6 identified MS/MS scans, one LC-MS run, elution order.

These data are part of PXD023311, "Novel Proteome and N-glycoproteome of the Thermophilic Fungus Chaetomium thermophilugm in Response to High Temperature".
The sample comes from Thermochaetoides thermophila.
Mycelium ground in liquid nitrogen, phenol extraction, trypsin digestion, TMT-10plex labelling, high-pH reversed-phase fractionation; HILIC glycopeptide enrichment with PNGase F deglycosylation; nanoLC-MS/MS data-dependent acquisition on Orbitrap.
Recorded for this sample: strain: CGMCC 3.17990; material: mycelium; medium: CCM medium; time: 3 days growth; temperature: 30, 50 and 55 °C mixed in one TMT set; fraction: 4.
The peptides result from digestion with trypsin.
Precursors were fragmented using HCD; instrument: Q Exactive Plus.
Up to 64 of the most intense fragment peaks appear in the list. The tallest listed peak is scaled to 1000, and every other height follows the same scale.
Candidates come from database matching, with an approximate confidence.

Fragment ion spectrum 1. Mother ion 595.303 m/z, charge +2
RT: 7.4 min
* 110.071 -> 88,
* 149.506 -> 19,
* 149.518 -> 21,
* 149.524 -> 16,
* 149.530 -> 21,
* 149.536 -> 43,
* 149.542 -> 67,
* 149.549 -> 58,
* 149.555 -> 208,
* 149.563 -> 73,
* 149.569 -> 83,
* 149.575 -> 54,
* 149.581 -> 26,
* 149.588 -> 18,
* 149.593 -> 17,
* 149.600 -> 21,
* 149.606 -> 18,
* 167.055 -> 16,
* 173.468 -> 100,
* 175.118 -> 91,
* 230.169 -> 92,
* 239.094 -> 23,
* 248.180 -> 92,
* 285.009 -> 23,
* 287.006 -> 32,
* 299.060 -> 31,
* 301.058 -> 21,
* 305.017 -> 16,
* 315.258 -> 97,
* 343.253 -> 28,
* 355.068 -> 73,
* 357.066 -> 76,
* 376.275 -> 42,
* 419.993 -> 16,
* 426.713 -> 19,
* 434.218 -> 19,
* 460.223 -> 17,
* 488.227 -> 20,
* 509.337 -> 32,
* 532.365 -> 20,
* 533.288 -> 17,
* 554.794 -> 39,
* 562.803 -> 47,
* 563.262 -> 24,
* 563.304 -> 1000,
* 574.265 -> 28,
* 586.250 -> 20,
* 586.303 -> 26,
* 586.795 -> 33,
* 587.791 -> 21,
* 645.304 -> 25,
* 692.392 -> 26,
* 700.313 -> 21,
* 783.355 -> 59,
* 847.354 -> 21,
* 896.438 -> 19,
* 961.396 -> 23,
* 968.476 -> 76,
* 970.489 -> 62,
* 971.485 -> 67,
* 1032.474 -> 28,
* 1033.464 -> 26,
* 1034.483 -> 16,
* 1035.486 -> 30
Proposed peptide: [TMT6plex]-IM[Oxidation]HEC[Carbamidomethyl]VR
Reliability: 90%
Mods: a TMT 6/10/11-plex tag on the N-terminus, oxidation on M2 and carbamidomethylation on C5
Backbone bonds with an ion: 5 of 6
Peak identities:
- 563.30: precursor-CH4SO++
- 315.26: a(1)+
- 230.17: tag ion
- 175.12: y(1)+
- 110.07: H immonium
- 783.36: y(6)-CH4SO+
- 586.80: precursor-NH3++
- 343.25: b(1)+
- 586.30: precursor-H2O++
- 692.39: b(4)-CH4SO+
- 563.26: y(4)+
- 700.31: y(5)+
- 847.35: y(6)+
- 434.22: y(3)+

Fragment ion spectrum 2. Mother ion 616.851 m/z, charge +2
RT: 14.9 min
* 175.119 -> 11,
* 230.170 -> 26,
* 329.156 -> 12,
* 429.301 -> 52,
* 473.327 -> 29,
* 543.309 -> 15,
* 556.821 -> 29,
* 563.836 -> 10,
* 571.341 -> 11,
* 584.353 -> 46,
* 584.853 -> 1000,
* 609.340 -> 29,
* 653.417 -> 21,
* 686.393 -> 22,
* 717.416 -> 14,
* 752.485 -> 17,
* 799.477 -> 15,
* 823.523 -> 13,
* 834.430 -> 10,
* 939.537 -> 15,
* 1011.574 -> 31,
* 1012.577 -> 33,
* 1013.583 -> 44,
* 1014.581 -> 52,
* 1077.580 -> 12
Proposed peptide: [TMT6plex]-GM[Oxidation]IGIVAGGGR
Reliability: 90%
Mods: a TMT 6/10/11-plex tag on the N-terminus and oxidation on M2
Backbone bonds with an ion: 4 of 10
Peak identities:
- 584.85: precursor-CH4SO++
- 230.17: tag ion
- 686.39: y(8)+
- 653.42: b(5)-CH4SO+
- 752.49: b(6)-CH4SO+
- 799.48: y(9)+
- 717.42: b(5)+
- 823.52: b(7)-CH4SO+
- 329.16: y(4)-NH3+
- 175.12: y(1)+

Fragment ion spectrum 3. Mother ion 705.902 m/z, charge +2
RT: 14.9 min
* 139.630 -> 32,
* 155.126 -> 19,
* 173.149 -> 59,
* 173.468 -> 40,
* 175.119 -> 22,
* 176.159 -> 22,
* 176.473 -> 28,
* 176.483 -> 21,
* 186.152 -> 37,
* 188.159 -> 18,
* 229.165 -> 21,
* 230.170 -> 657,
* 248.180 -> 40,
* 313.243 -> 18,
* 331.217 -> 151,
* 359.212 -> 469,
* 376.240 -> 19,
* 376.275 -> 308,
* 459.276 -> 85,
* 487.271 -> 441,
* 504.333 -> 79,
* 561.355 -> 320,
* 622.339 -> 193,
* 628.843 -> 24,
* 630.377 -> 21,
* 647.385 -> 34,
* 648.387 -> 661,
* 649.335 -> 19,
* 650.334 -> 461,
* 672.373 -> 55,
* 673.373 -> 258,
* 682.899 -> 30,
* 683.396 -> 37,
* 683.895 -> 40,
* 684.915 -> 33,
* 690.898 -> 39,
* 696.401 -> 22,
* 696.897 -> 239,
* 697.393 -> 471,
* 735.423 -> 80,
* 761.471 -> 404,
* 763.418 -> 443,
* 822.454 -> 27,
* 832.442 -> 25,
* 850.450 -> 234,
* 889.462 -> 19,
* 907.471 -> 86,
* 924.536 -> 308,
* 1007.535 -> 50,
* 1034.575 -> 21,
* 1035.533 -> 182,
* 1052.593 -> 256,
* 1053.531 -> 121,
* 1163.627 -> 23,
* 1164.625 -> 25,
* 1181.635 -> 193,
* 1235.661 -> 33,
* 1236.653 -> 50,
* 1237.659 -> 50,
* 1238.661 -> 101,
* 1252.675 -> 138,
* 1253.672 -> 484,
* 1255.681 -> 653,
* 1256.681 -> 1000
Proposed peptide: [TMT6plex]-EQYLSGQK[TMT6plex]
Reliability: 99%
Mods: a TMT 6/10/11-plex tag on the N-terminus and a TMT 6/10/11-plex tag on K8
Backbone bonds with an ion: 7 of 7
Peak identities:
- 648.39: y(4)+
- 230.17: tag ion
- 697.39: precursor-NH3++
- 359.21: b(1)+
- 650.33: b(3)+
- 763.42: b(4)+
- 487.27: b(2)+
- 761.47: y(5)+
- 561.36: y(3)+
- 924.54: y(6)+
- 376.28: y(1)+
- 1052.59: y(7)+
- 696.90: precursor-H2O++
- 850.45: b(5)+
- 622.34: a(3)+
- 1035.53: b(7)+
- 331.22: a(1)+
- 907.47: b(6)+
- 459.28: a(2)+
- 735.42: a(4)+
- 504.33: y(2)+
- 1007.54: a(7)+
- 822.45: a(5)+
- 832.44: b(5)-H2O+
- 630.38: y(4)-H2O+
- 1034.58: y(7)-H2O+
- 889.46: b(6)-H2O+

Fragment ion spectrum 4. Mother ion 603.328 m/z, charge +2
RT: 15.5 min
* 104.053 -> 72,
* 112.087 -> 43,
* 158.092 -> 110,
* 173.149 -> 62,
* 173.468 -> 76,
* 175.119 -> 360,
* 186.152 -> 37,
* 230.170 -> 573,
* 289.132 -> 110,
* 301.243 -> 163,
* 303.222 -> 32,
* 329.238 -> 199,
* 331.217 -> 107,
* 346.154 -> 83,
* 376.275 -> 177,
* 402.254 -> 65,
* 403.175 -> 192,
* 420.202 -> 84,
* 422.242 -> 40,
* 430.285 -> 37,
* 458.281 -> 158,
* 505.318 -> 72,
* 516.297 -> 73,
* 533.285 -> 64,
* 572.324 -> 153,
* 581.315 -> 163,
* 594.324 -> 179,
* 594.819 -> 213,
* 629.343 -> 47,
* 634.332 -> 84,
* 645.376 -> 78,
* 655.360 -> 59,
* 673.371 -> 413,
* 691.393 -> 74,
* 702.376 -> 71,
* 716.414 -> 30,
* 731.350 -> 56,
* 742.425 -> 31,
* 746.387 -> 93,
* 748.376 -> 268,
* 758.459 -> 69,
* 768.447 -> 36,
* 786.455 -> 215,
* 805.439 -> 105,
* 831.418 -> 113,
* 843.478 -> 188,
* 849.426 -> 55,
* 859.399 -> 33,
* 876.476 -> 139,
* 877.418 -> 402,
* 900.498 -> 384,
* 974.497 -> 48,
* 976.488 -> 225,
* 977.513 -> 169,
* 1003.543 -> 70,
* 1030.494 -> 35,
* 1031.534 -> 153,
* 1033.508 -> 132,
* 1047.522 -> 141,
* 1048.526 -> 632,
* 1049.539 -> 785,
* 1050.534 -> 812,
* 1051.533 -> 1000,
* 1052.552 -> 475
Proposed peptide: [TMT6plex]-VENTIGGMR
Reliability: 99%
Mods: a TMT 6/10/11-plex tag on the N-terminus
Backbone bonds with an ion: 8 of 8
Peak identities:
- 230.17: tag ion
- 673.37: b(4)+
- 877.42: y(8)+
- 900.50: b(7)+
- 175.12: y(1)+
- 748.38: y(7)+
- 786.46: b(5)+
- 594.82: precursor-NH3++
- 329.24: b(1)+
- 403.18: y(4)-NH3+
- 843.48: b(6)+
- 594.32: precursor-H2O++
- 301.24: a(1)+
- 458.28: b(2)+
- 572.32: b(3)+
- 1031.53: b(8)+
- 158.09: y(1)-NH3+
- 289.13: y(2)-NH3+
- 634.33: y(6)+
- 420.20: y(4)+
- 346.15: y(3)-NH3+
- 645.38: a(4)+
- 104.05: M immonium
- 1003.54: a(8)+
- 758.46: a(5)+
- 533.29: y(5)+
- 655.36: b(4)-H2O+
- 731.35: y(7)-NH3+
- 112.09: R-NH3 immonium
- 430.29: a(2)+
- 768.45: b(5)-H2O+

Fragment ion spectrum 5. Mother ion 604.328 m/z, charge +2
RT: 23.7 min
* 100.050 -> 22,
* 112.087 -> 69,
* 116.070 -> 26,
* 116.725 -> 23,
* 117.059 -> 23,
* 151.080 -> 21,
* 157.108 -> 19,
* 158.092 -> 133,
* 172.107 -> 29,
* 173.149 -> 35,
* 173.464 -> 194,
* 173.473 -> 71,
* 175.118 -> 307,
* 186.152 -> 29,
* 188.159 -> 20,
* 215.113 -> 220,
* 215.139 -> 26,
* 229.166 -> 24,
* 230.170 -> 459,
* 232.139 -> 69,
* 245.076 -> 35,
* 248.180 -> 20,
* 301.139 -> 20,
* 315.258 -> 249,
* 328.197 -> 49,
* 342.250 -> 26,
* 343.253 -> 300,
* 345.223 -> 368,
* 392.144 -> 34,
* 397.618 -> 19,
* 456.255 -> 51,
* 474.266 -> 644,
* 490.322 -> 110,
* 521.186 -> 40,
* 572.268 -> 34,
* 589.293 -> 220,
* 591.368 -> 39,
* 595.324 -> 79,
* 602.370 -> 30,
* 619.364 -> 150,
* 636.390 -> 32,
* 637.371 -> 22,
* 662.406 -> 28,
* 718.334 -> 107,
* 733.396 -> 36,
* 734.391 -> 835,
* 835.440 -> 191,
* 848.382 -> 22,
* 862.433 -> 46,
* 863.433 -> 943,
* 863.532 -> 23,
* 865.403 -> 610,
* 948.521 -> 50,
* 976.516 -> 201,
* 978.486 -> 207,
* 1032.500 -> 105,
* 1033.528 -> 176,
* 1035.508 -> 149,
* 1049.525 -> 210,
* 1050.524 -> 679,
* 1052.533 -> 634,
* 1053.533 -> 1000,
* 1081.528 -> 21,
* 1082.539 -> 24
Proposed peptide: [TMT6plex]-IFEDEIGR
Reliability: 99%
Mods: a TMT 6/10/11-plex tag on the N-terminus
Backbone bonds with an ion: 7 of 7
Peak identities:
- 863.43: b(5)+
- 734.39: b(4)+
- 474.27: y(4)+
- 865.40: y(7)+
- 230.17: tag ion
- 345.22: y(3)+
- 175.12: y(1)+
- 343.25: b(1)+
- 315.26: a(1)+
- 215.11: y(2)-NH3+
- 589.29: y(5)+
- 976.52: b(6)+
- 835.44: a(5)+
- 619.36: b(3)+
- 158.09: y(1)-NH3+
- 490.32: b(2)+
- 718.33: y(6)+
- 595.32: precursor-H2O++
- 112.09: R-NH3 immonium
- 232.14: y(2)+
- 456.26: y(4)-H2O+
- 948.52: a(6)+
- 328.20: y(3)-NH3+
- 521.19: internal FEDE
- 591.37: a(3)+
- 245.08: internal ED
- 392.14: internal FED
- 572.27: y(5)-NH3+
- 848.38: y(7)-NH3+
- 157.11: y(1)-H2O+

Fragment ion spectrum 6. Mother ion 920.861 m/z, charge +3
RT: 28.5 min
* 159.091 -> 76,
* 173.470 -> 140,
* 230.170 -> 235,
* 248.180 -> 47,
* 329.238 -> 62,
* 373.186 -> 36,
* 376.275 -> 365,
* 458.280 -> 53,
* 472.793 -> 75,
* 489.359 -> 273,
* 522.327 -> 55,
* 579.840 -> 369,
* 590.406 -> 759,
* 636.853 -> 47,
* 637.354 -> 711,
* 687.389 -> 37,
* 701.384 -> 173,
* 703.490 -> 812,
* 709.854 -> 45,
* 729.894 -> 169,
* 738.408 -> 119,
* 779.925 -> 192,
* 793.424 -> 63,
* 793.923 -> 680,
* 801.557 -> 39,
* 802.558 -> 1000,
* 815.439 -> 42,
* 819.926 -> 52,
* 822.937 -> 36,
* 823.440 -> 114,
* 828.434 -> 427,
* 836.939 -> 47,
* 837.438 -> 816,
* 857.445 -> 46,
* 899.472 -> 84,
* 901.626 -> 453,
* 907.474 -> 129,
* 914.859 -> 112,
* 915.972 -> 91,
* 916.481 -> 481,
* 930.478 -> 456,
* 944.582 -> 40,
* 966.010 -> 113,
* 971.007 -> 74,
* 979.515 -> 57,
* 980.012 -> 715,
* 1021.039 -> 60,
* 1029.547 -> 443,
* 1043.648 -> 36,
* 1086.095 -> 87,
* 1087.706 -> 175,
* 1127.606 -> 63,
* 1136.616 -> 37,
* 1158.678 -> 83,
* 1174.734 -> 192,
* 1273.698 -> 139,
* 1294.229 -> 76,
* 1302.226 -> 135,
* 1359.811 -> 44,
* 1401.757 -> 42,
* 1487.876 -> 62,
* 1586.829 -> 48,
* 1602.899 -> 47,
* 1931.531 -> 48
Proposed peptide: [TMT6plex]-VEK[TMT6plex]EVDDQGQSWVVITLK[TMT6plex]
Reliability: 99%
Mods: a TMT 6/10/11-plex tag on the N-terminus, a TMT 6/10/11-plex tag on K3 and a TMT 6/10/11-plex tag on K18
Backbone bonds with an ion: 16 of 17
Peak identities:
- 802.56: y(5)+
- 837.44: b(11)++
- 703.49: y(4)+
- 590.41: y(3)+
- 980.01: b(13)++
- 637.35: b(7)++
- 793.92: b(10)++
- 930.48: b(12)++
- 901.63: y(6)+
- 1029.55: b(14)++
- 828.43: b(11)-H2O++
- 579.84: b(6)++
- 376.28: y(1)+
- 489.36: y(2)+
- 230.17: tag ion
- 1174.73: y(8)+
- 1087.71: y(7)+
- 701.38: b(8)++
- 729.89: b(9)++
- 1273.70: b(7)+
- 914.86: precursor-H2O+++
- 1086.10: b(15)++
- 1158.68: b(6)+
- 159.09: W immonium
- 472.79: b(4)++
- 971.01: b(13)-H2O++
- 1127.61: b(16)-H2O++
- 1487.88: y(11)+
- 329.24: b(1)+
- 1021.04: b(14)-NH3++
- 522.33: b(5)++
- 458.28: b(2)+
- 1586.83: b(10)+
- 1602.90: y(12)+
- 1359.81: y(10)+
- 1401.76: b(8)+
- 944.58: b(4)+
- 1136.62: b(16)++
- 373.19: internal SWV
- 1043.65: b(5)+